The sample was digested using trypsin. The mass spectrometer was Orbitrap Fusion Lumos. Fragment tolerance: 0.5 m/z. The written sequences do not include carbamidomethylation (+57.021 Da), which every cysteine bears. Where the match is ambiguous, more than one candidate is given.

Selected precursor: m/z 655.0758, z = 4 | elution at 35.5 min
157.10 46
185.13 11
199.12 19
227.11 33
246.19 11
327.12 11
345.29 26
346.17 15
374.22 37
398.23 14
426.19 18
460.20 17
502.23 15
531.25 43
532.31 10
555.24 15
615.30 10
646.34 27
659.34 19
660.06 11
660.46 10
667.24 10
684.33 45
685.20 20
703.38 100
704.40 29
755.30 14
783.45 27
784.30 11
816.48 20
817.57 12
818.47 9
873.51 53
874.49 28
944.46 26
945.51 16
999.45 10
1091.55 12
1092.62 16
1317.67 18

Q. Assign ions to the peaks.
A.
m/z 246.19: y2
m/z 345.29: y3
m/z 460.20: y4
m/z 531.25: y5
m/z 646.34: y6
m/z 703.38: y7
m/z 816.48: y8
m/z 873.51: y9
m/z 944.46: y10
m/z 1091.55: y11
m/z 1317.67: y13
m/z 659.34: y13++
m/z 185.13: b2
m/z 199.12: b4++
m/z 157.10: y1-H2O or a2
m/z 532.31: y5 iso1
m/z 704.40: y7 iso1
m/z 817.57: y8 iso1
m/z 874.49: y9 iso1
m/z 945.51: y10 iso1

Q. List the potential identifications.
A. AIPDNVEEVFSVPEFAGLGDADVAR (very strong, 99%)

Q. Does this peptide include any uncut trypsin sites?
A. No missed cleavages.

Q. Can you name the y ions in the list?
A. y2, y3, y4, y5, y6, y7, y8, y9, y10, y11 and y13.

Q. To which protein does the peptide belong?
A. Uncharacterized protein (CHLRE_16g659950v5, A8J8M5), residues 279 to 303 (not unique: other genes encoding it, 1).

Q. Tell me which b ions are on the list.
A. b2 and b4.